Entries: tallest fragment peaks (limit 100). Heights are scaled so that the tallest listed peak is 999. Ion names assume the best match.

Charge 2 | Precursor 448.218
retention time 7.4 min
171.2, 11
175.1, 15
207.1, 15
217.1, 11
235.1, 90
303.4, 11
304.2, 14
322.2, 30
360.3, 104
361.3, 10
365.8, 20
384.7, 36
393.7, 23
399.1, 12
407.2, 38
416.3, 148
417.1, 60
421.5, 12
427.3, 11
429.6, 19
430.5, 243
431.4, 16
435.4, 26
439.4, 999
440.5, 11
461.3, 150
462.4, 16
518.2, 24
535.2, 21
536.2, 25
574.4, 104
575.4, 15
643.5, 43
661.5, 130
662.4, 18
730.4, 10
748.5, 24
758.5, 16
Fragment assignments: 360.3 y3 +GQR | 461.3 y4 +T | 574.4 y5 +L | 661.5 y6 +S | 748.5 y7 +S | 235.1 b2 +M(ox)S | 322.2 b3 +S | 435.4 b4 +L | 536.2 b5 +T | 643.5 y6-H2O | 518.2 b5-H2O | 407.2 a4 | 439.4 precursor-H2O^2+ | 361.3 y3 isotope | 462.4 y4 isotope | 575.4 y5 isotope | 662.4 y6 isotope
Match: M(ox)SSLTGQR
Probability correct: 99%
Could also be: none found
PTMs: oxidation on M1; Formula: C34H62N12O14S; Theoretical neutral mass: 894.4229 Da; Matched intensity: 72%; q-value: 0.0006; Order not fixed by the main ion series: G6-R8

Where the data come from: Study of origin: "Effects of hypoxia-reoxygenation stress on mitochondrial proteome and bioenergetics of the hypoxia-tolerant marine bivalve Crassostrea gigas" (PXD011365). This one is from Magallana gigas. Experimental condition: material: gill mitochondria. Enzyme used for proteolysis: trypsin. Fragmentation was done with CID. MS2 resolution: low (0.5 m/z tolerance).